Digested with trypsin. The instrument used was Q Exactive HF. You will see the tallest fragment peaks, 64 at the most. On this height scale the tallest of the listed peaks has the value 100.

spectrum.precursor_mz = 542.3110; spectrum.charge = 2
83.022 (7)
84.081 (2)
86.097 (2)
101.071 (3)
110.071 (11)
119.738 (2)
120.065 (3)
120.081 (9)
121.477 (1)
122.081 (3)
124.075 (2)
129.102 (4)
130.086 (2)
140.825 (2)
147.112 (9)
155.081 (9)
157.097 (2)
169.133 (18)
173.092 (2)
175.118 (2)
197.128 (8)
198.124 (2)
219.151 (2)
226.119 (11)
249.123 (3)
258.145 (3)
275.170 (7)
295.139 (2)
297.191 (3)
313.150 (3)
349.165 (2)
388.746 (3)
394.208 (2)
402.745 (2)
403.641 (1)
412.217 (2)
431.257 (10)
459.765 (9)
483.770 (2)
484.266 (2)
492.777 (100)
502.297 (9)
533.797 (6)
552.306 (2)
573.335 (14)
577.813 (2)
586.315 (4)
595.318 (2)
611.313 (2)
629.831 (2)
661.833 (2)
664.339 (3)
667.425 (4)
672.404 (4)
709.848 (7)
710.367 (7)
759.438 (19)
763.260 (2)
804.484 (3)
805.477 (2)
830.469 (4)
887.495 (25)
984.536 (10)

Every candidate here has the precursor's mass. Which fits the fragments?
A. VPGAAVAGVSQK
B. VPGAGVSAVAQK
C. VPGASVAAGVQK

Chosen: C (VPGASVAAGVQK). Tally of matched b and y ions: 8 for A, 8 for B and 13 for C.

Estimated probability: 0.99
Ions assigned: Imm-K-17 at 84.081; Imm-Q at 101.071; y1-18 at 129.102; y1-17 at 130.086; y1 at 147.112; PG internal at 155.081; GV internal at 157.097; a2 at 169.133; b2 at 197.128; PGA internal at 226.119; y2-17 at 258.145; y2 at 275.170; PGAS internal at 313.150; b5-18 at 394.208; b5 at 412.217; y4 at 431.257; y11-18^2+ at 483.770; y11-17^2+ at 484.266; y11^2+ at 492.777; y5 at 502.297; p-17^2+ at 533.797; y6 at 573.335; y7 at 672.404; y8 at 759.438; y9 at 830.469; y10 at 887.495; y11 at 984.536